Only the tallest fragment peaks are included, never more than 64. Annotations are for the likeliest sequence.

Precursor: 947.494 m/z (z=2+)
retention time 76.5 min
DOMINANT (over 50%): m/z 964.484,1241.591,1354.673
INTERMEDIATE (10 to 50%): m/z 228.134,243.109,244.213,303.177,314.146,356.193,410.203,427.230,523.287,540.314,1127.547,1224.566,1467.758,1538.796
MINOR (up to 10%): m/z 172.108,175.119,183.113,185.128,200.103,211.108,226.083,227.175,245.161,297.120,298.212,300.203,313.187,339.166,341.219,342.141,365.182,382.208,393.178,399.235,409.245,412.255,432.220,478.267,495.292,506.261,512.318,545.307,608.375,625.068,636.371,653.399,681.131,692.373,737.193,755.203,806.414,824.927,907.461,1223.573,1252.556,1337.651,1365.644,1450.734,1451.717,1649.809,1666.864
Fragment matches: [(175.119, "y1 +R"), (303.177, "y2 +Q"), (432.220, "y3 +E"), (545.307, "y4 +L"), (692.373, "y5 +F"), (806.414, "y6 +N"), (907.461, "y7 +T"), (964.484, "y8 +G"), (1127.547, "y9 +Y"), (1241.591, "y10 +N"), (1354.673, "y11 +I"), (1467.758, "y12 +L"), (1538.796, "y13 +A"), (1666.864, "y14 +Q"), (228.134, "b2 +LN"), (356.193, "b3 +Q"), (427.230, "b4 +A"), (540.314, "b5 +L"), (653.399, "b6 +I"), (1223.573, "y10-18"), (1224.566, "y10-17"), (1337.651, "y11-17"), (1450.734, "y12-17"), (824.927, "y14-18^2+"), (211.108, "b2-17"), (339.166, "b3-17"), (410.203, "b4-17"), (523.287, "b5-17"), (636.371, "b6-17"), (399.235, "a4"), (512.318, "a5"), (172.108, "int QA-28"), (185.128, "int AL"), (200.103, "int QA"), (227.175, "int LI"), (243.109, "int NQ"), (298.212, "int ALI"), (313.187, "int QAL"), (314.146, "int NQA"), (341.219, "int LIN"), (412.255, "int ALIN")]
Match: LNQALINYGTNFLEQR
Confidence: 0.99
PTMs: none; Elemental formula: C84H132N24O26; Share of listed intensity explained: 85%; Backbone bonds with an ion: 14 of 15; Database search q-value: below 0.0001; Protein match: serine--tRNA ligase (EHI_092640, C4LV24); Observed mass: 1892.973 Da

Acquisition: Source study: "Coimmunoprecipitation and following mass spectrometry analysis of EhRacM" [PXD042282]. The biological source of the sample is Entamoeba histolytica HM-1:IMSS. The sample: strain: HM-1:IMSS; material: trophozoites; genotype: HA-EhRacM overexpression; treatment: DSP crosslinking; medium: BIS medium; extract: anti-HA co-immunoprecipitation eluate. The enzyme used for digestion was trypsin. Acquisition instrument: Orbitrap Fusion Lumos.